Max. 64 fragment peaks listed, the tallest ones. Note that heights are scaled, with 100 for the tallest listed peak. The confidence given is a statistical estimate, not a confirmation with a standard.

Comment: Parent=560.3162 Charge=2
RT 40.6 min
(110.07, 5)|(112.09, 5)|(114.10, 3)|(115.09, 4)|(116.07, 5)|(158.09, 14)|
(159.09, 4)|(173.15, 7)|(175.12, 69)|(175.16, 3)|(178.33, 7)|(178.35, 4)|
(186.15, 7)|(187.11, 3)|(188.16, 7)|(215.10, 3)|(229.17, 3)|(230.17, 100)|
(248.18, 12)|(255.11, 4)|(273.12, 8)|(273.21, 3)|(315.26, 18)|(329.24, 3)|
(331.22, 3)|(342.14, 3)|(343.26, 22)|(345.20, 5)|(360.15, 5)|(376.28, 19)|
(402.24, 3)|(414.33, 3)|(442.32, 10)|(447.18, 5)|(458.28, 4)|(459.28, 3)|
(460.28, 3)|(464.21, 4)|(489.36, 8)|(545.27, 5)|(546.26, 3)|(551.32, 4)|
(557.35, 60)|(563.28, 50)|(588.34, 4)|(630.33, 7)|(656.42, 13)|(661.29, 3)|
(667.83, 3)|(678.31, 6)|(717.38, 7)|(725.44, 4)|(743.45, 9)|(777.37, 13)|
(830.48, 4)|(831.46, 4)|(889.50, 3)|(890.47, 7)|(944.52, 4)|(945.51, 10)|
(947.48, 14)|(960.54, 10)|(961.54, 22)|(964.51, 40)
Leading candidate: [+229.1629]-IVDVSSDR
Match probability: 99%
Modifications: a TMT 6/10/11-plex tag on the N-terminus | Precursor error: +3.9 ppm | Matched intensity: 63% | Protein match: Titin (TTN, Q8WZ42) | Protein's organism: Homo sapiens | Precursor neutral mass: 1118.618 Da | Stretches of unproven order: none
Fragment annotation: 112.09 [immonium R-NH3]; 158.09 [y1-NH3]; 175.12 [y1]; 187.11 [internal VS]; 215.10 [internal VD]; 230.17 [whole tag]; 273.12 [y2-NH3]; 315.26 [a1]; 343.26 [b1]; 360.15 [y3-NH3]; 414.33 [a2]; 442.32 [b2]; 447.18 [y4-NH3]; 464.21 [y4]; 545.27 [y5-H2O]; 551.32 [prec-H2O^2+]; 557.35 [b3]; 563.28 [y5]; 656.42 [b4]; 678.31 [y6]; 725.44 [b5-H2O]; 743.45 [b5]; 777.37 [y7]; 830.48 [b6]; 945.51 [b7]

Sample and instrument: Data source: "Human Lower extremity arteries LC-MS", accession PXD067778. The sample under study is from Homo sapiens. Sample details: material: lower extremity artery. Proteolytic enzyme: trypsin. The mass spectrometer used was TripleTOF 5600, with HCD as the fragmentation method.